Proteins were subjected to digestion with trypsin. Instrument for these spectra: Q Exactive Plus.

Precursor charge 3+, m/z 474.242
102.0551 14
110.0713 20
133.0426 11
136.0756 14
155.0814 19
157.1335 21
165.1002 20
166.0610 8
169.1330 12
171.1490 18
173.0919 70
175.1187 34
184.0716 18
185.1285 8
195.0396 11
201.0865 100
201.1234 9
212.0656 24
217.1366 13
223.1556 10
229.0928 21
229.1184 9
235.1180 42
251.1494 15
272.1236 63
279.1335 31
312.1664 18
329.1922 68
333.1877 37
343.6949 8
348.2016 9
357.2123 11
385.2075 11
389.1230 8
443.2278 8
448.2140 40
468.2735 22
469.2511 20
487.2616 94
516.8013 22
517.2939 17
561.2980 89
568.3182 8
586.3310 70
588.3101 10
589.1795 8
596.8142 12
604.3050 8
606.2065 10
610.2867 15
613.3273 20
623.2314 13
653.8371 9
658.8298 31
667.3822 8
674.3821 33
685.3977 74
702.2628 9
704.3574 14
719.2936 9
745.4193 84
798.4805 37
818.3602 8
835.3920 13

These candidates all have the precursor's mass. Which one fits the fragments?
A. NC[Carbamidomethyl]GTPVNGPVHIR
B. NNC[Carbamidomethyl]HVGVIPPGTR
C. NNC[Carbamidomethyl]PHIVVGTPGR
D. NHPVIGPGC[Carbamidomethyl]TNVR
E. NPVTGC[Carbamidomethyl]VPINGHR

Choice C, NNC[Carbamidomethyl]PHIVVGTPGR. Matching the b and y ions to the spectrum gives 2 for A, 7 for B, 15 for C, 2 for D and 2 for E.

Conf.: near certain
Marked peaks: 110.0713 imm H; 133.0426 imm C(cam); 155.0814 PG internal; 165.1002 y_3²⁺; 175.1187 y_1; 212.0656 b_2-NH3; 223.1556 HI-CO internal; 229.0928 b_2; 235.1180 PH internal; 251.1494 HI internal; 312.1664 y_3-NH3; 329.1922 y_3; 348.2016 PHI internal; 357.2123 VVGT internal; 389.1230 b_3; 468.2735 y_9²⁺; 469.2511 y_5-H2O; 487.2616 y_5; 516.8013 y_10²⁺; 568.3182 y_6-H2O; 586.3310 y_6; 596.8142 y_11²⁺; 606.2065 b_5-NH3; 623.2314 b_5; 653.8371 y_12²⁺; 667.3822 y_7-H2O; 685.3977 y_7; 719.2936 b_6-NH3; 798.4805 y_8; 818.3602 b_7-NH3; 835.3920 b_7